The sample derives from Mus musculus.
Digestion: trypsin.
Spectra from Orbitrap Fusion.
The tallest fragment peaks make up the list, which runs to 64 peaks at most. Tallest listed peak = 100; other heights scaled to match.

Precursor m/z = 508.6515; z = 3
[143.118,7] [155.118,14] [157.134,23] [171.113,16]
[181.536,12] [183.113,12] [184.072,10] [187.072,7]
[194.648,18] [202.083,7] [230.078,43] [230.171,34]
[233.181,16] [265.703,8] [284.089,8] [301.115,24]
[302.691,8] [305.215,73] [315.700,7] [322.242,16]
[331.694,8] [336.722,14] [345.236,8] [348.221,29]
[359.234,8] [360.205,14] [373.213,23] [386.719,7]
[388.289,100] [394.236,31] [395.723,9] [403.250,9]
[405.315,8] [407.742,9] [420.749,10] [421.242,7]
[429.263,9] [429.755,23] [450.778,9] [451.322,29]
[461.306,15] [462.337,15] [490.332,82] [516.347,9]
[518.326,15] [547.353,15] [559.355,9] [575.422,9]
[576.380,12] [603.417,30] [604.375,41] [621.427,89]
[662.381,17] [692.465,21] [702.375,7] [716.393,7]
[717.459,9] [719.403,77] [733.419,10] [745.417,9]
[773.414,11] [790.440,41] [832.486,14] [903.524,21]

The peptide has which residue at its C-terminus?
K (lysine).

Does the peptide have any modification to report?
Yes. To be listed: a TMTpro tag on K3 and a TMTpro tag on K9.

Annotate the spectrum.
| m/z | ion |
|---|---|
| 451.322 | y1 +K(tmtpro) |
| 621.427 | y3 +IG |
| 692.465 | y4 +A |
| 171.113 | b2 +IG |
| 603.417 | b3 +K(tmtpro) |
| 717.459 | b4 +N |
| 359.234 | b4++ |
| 832.486 | b5 +D |
| 903.524 | b6 +A |
| 490.332 | y2-H2O |
| 407.742 | b5-H2O++ |
| 143.118 | a2 |
| 575.422 | a3 |
| 305.215 | intact tag |

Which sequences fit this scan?
IGK(tmtpro)NDAIGK(tmtpro) [confident]

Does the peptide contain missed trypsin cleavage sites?
The chain stayed uncut after K3, which makes 1.

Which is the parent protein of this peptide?
Synaptotagmin-1 (Syt1, P46096), residues 367 to 375.

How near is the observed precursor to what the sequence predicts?
Referenced to the computed m/z of 508.6516, the error is -0.1 ppm.